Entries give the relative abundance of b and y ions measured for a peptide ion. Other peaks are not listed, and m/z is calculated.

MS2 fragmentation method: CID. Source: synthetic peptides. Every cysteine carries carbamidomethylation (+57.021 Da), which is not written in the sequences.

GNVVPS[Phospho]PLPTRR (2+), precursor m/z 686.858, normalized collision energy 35
271.1401; 0.08 b3+
370.2085; 0.15 b4+
453.7315; 1.00 y7++
467.2613; 0.02 b5+
502.2579; 0.34 y8++
529.3205; 0.10 y4+
551.7921; 0.05 y9++
599.8026; 0.02 b11++
601.3263; 0.21 y10++
634.2596; 0.12 b6+
642.4045; 0.04 y5+
658.3477; 0.06 y11++
731.3124; 0.02 b7+
739.4573; 0.17 y6+
844.3964; 0.01 b8+
906.4557; 0.04 y7+
1003.5085; 0.20 y8+
1198.5980; 0.02 b11+
1201.6453; 0.09 y10+

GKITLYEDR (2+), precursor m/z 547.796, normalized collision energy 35
175.1190; 0.05 y1+
186.1237; 0.20 b2+
290.1459; 0.12 y2+
299.2078; 0.21 b3+
400.2554; 0.10 b4+
419.1885; 0.10 y3+
455.2375; 0.01 y7++
513.3395; 0.23 b5+
519.2849; 0.03 y8++
582.2518; 0.51 y4+
676.4028; 0.06 b6+
695.3359; 0.31 y5+
796.3835; 1.00 y6+
805.4454; 0.10 b7+
909.4677; 0.75 y7+
920.4724; 0.09 b8+

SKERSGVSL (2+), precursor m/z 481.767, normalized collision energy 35
216.1343; 0.21 b2+
219.1339; 0.55 y2+
294.6586; 0.04 b5++
309.6821; 0.04 y6++
318.2024; 0.02 y3+
323.1694; 0.04 b6++
345.1768; 0.08 b3+
372.7036; 0.49 b7++
416.2196; 1.00 b8++
438.2509; 0.21 y8++
462.2558; 0.06 y5+
501.2780; 0.11 b4+
588.3100; 0.06 b5+
618.3569; 0.30 y6+
645.3315; 0.06 b6+
744.3999; 0.96 b7+
747.3995; 0.94 y7+
831.4319; 0.08 b8+

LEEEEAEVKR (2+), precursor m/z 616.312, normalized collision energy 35
175.1190; 0.03 y1+
243.1339; 0.28 b2+
301.6847; 0.01 y5++
303.2139; 0.13 y2+
366.2060; 0.05 y6++
372.1765; 0.10 b3+
402.2823; 0.30 y3+
430.7273; 0.06 y7++
495.2485; 1.00 y8++
501.2191; 0.12 b4+
529.2560; 0.03 b9++
531.3250; 0.28 y4+
559.7698; 0.61 y9++
602.3621; 0.52 y5+
630.2617; 0.04 b5+
701.2988; 0.04 b6+
731.4046; 0.44 y6+
830.3414; 0.08 b7+
860.4472; 0.40 y7+
929.4099; 0.07 b8+
989.4898; 0.74 y8+
1057.5048; 0.02 b9+
1118.5323; 0.05 y9+

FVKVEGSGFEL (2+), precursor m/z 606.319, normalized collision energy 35
247.1441; 0.44 b2+
261.1445; 0.11 y2+
330.6894; 0.03 b6++
374.2054; 1.00 b7++
375.2391; 0.12 b3+
402.7162; 0.03 b8++
408.2129; 0.08 y3+
465.2344; 0.08 y4+
474.3075; 0.25 b4+
476.2504; 0.14 b9++
483.2505; 0.27 y9++
532.7848; 0.83 y10++
540.7717; 0.70 b10++
552.2664; 0.16 y5+
660.3715; 0.11 b6+
738.3304; 0.19 y7+
747.4036; 0.16 b7+
804.4250; 0.09 b8+
837.3989; 0.28 y8+
951.4935; 0.38 b9+
965.4938; 0.61 y9+
1064.5623; 0.12 y10+
1080.5360; 0.22 b10+

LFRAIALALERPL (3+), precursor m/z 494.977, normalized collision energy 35
229.1547; 0.12 y2+
244.6526; 0.01 b4++
261.1598; 0.05 b2+
301.1947; 0.02 b5++
314.1949; 0.35 y5++
336.7132; 0.04 b6++
349.7134; 0.24 y6++
385.2558; 0.21 y3+
393.2552; 0.24 b7++
406.2554; 0.16 y7++
417.2609; 0.11 b3+
428.7738; 0.90 b8++
441.7740; 0.07 y8++
485.3158; 0.69 b9++
488.2980; 0.01 b4+
514.2984; 1.00 y4+
533.8346; 0.01 y10++
549.8372; 0.19 b10++
601.3820; 0.13 b5+
611.8851; 0.05 y11++
627.3824; 0.94 y5+
672.4191; 0.18 b6+
676.4141; 0.33 b12++
685.4194; 0.10 y12++
698.4196; 0.29 y6+
785.5032; 0.19 b7+
811.5036; 0.02 y7+
856.5403; 0.34 b8+

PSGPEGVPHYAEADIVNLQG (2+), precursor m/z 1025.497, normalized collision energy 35
317.1819; 0.01 y3+
339.1663; 0.01 b4+
431.2249; 0.05 y4+
468.2089; 0.07 b5+
511.2405; 0.02 b10++
525.2303; 0.03 b6+
530.2933; 0.05 y5+
611.2804; 0.02 b12++
624.2988; 0.38 b7+
643.3774; 0.03 y6+
646.7990; 0.02 b13++
665.3253; 0.02 y12++
704.3124; 0.18 b14++
713.8517; 0.02 y13++
721.3515; 0.02 b8+
758.4043; 0.03 y7+
760.8544; 0.08 b15++
763.3859; 0.01 y14++
810.3887; 0.21 b16++
829.4414; 0.05 y8+
856.4179; 0.04 y16++
858.4105; 0.25 b9+
867.4101; 0.66 b17++
904.9443; 0.04 y17++
923.9521; 1.00 b18++
933.4550; 0.12 y18++
958.4840; 0.04 y9+
976.9711; 0.07 y19++
987.9814; 0.87 b19++
1092.5109; 0.12 b11+
1192.5845; 0.03 y11+
1221.5535; 0.13 b12+
1292.5906; 0.14 b13+
1329.6433; 0.03 y12+
1407.6176; 0.22 b14+
1426.6962; 0.48 y13+
1520.7015; 0.17 b15+
1525.7645; 0.01 y14+
1582.7860; 0.05 y15+
1619.7700; 0.30 b16+
1733.8130; 0.04 b17+
1846.8970; 0.03 b18+

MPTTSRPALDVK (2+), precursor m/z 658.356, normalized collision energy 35
229.1005; 0.02 b2+
246.1812; 0.30 y2+
330.1482; 0.01 b3+
361.2082; 0.03 y3+
474.2922; 0.01 y4+
493.7851; 0.01 y9++
535.7686; 0.11 b10++
544.3090; 0.05 y10++
545.3293; 0.02 y5+
585.3028; 0.05 b11++
592.8353; 0.11 y11++
642.3821; 0.08 y6+
674.3290; 0.07 b6+
798.4832; 0.02 y7+
842.4189; 0.05 b8+
885.5153; 0.03 y8+
955.5030; 0.06 b9+
986.5629; 0.03 y9+
1070.5299; 1.00 b10+
1087.6106; 0.06 y10+
1169.5983; 0.14 b11+
1184.6633; 0.03 y11+

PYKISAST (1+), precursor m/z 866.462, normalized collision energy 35
261.1234; 0.04 b2+
389.2183; 0.24 b3+
478.2508; 0.11 y5+
502.3024; 0.41 b4+
589.3344; 0.15 b5+
606.3457; 0.13 y6+
660.3715; 0.58 b6+
747.4036; 1.00 b7+
769.4091; 0.03 y7+

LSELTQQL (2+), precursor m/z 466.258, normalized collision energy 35
132.1019; 0.01 y1+
201.1234; 0.03 b2+
260.1605; 0.62 y2+
330.1660; 0.03 b3+
388.2191; 1.00 y3+
443.2500; 0.09 b4+
544.2977; 0.05 b5+
602.3508; 0.36 y5+
672.3563; 0.09 b6+
731.3934; 0.12 y6+
800.4149; 0.10 b7+

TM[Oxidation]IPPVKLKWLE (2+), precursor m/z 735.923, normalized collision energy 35
261.1445; 0.02 y2+
447.2238; 0.03 y3+
459.2272; 0.10 b4+
506.8131; 0.11 y8++
556.2800; 0.02 b5+
575.3188; 0.27 y4+
605.8545; 0.06 b10++
662.3965; 0.07 b11++
685.3992; 0.01 y11++
688.4028; 0.04 y5+
816.4978; 0.05 y6+
896.5274; 0.04 b8+
915.5662; 0.02 y7+
1012.6190; 1.00 y8+
1024.6223; 0.13 b9+
1210.7017; 0.03 b10+

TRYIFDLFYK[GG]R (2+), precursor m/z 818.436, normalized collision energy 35
258.1561; 0.02 b2+
417.2568; 0.02 y2+
421.2194; 0.01 b3+
534.3035; 0.01 b4+
580.3202; 0.05 y3+
681.3719; 0.03 b5+
727.3886; 0.07 y4+
731.3799; 0.02 b10++
767.9119; 0.03 y10++
796.3988; 1.00 b6+
840.4727; 0.80 y5+
909.4828; 0.04 b7+
955.4996; 0.08 y6+
1056.5513; 0.04 b8+
1102.5680; 0.08 y7+
1215.6521; 0.04 y8+
1219.6146; 0.04 b9+
1378.7155; 0.08 y9+
1461.7526; 0.04 b10+

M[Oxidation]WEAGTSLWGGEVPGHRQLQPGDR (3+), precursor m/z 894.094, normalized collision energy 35
334.1220; 0.11 b2+
444.2201; 0.08 y4+
463.1646; 0.12 b3+
485.2649; 0.03 y8++
534.2017; 0.06 b4+
572.2787; 0.03 y5+
582.3051; 0.03 y10++
591.2231; 0.04 b5+
630.8314; 0.55 y11++
680.3657; 0.18 y12++
685.3628; 0.03 y6+
692.2708; 0.07 b6+
744.8870; 0.09 y13++
773.3976; 0.13 y14++
779.3029; 0.06 b7+
801.9084; 0.42 y15++
813.4213; 0.08 y7+
856.3803; 0.13 b16++
934.4308; 0.05 b17++
951.4901; 0.25 y17++
969.5225; 0.03 y8+
995.0061; 0.43 y18++
998.4601; 0.03 b18++
1045.5299; 0.24 y19++
1055.0022; 0.04 b19++
1074.0406; 0.93 y20++
1078.4662; 0.08 b9+
1106.5814; 0.04 y9+
1109.5592; 1.00 y21++
1119.0315; 0.11 b20++
1135.4877; 0.04 b10+
1163.6028; 0.02 y10+
1167.5579; 0.06 b21++
1174.0806; 0.76 y22++
1192.5092; 0.02 b11+
1196.0686; 0.02 b22++
1253.5820; 0.12 b23++
1260.6556; 0.02 y11+
1267.1202; 0.10 y23++
1321.5518; 0.02 b12+
1359.7240; 0.01 y12+
1420.6201; 0.05 b13+